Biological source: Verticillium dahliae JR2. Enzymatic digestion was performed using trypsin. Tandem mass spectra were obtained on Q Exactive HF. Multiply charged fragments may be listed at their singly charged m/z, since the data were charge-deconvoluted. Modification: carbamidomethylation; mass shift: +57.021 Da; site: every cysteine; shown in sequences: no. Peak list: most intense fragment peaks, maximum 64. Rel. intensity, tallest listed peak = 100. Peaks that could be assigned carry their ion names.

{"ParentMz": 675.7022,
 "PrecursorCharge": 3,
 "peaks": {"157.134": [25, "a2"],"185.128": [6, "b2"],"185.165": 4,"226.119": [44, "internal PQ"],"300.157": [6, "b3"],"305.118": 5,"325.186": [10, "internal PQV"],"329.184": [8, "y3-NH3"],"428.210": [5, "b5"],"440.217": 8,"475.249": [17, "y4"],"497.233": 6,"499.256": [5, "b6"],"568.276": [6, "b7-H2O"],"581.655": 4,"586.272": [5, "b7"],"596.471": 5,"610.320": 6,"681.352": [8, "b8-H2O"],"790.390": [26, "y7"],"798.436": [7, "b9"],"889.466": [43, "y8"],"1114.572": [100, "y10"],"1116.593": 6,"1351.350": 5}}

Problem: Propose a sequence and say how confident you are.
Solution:
* ALDAGASIVIPQVDTVEQAK - 99%

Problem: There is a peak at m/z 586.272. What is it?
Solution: m/z 586.272 is due to b7, that is, the first 7 residues (ALDAGAS), charge 1+.

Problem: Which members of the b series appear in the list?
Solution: b2, b3, b5, b6, b7 and b9.

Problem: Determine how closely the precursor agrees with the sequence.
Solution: Calculated m/z: 675.7003; error: +2.9 ppm.

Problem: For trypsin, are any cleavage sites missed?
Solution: Missed sites: 0.